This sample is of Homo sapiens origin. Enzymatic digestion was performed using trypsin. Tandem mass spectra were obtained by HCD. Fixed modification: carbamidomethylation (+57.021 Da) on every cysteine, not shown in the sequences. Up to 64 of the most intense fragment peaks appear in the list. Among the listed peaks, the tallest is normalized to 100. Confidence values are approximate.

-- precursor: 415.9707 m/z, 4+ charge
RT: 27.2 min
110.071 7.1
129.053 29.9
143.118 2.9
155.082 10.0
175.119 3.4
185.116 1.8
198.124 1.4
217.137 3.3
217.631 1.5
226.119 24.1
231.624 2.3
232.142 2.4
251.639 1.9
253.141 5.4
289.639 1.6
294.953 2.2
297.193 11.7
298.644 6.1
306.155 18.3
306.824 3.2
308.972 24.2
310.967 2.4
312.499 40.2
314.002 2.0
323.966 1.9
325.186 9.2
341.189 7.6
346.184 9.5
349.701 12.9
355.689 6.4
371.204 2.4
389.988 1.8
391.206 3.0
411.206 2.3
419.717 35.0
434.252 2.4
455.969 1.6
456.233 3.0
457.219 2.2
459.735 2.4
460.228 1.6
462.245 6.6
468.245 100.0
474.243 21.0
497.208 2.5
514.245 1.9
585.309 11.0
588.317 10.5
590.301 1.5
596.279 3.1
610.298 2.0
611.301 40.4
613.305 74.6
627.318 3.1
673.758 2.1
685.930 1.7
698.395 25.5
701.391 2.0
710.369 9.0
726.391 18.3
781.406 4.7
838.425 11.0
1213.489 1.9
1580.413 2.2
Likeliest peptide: VRN[+0.9840]QGGLPGAVHQNGR
Certainty: 95%
Not ruled out: -
Chemical formula: C68H113N27O22
Theoretical neutral mass: 1659.8553 Da
Mass error: -1.0 ppm
Cleavages seen: 11 of 15
Organism: Homo sapiens
Residues the ladder does not order: V1-N3, Q4-G6
Interpreted peaks: [(110.071, "immonium H"), (155.082, "int(PG)"), (175.119, "y1"), (226.119, "int(PGA)"), (232.142, "y2"), (298.644, "b6-NH3++"), (306.155, "y5++"), (312.499, "y9+++"), (325.186, "int(GGLP)"), (346.184, "y3"), (355.689, "y6++"), (371.204, "b3"), (391.206, "y7++"), (411.206, "y8-NH3++"), (419.717, "y8++"), (456.233, "y4-H2O"), (457.219, "y4-NH3"), (459.735, "y9-NH3++"), (462.245, "int(PGAVH)"), (468.245, "y9++"), (474.243, "y4"), (585.309, "b12-H2O++"), (590.301, "int(PGAVHQ)"), (596.279, "b6-NH3"), (611.301, "y5"), (613.305, "b6"), (698.395, "a7"), (710.369, "y6"), (726.391, "b7"), (781.406, "y7"), (838.425, "y8")]